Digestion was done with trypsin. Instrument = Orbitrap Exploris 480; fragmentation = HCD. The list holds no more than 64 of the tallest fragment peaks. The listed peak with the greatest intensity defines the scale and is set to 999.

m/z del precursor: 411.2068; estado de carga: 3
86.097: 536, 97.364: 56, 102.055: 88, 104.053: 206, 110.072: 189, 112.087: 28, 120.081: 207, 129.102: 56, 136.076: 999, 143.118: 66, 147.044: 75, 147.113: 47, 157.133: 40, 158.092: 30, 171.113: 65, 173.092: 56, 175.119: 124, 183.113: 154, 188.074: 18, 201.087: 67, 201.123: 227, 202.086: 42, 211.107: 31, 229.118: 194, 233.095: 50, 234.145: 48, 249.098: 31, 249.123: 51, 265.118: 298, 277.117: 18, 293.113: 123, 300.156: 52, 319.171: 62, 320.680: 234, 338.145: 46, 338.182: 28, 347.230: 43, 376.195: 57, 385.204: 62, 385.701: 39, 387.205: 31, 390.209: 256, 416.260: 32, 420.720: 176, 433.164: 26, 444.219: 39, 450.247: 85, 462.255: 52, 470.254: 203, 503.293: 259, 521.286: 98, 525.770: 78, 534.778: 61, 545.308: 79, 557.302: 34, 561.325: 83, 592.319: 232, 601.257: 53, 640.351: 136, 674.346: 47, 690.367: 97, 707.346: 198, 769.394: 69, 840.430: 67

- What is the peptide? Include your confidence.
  {"YEVAEHLASGR": "99%"}

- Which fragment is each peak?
  86.10 is immonium L/I, 102.06 is immonium E, 110.07 is immonium H, 112.09 is immonium R-NH3, 136.08 is immonium Y, 143.12 is VA-CO internal, 158.09 is y1-NH3+, 171.11 is VA internal, 173.09 is AE-CO internal, 175.12 is y1+, 201.09 is AE internal, 201.12 is EV-CO internal, 211.11 is EV-H2O internal, 229.12 is EV internal, 265.12 is a2+, 293.11 is b2+, 300.16 is EVA internal, 319.17 is y3+, 320.68 is y6++, 338.15 is AEH internal, 376.20 is y7-H2O++, 385.20 is y7++, 390.21 is y4+, 420.72 is y8++, 470.25 is y9++, 503.29 is y5+, 525.77 is y10-H2O++, 534.78 is y10++, 640.35 is y6+, 769.39 is y7+, 840.43 is y8+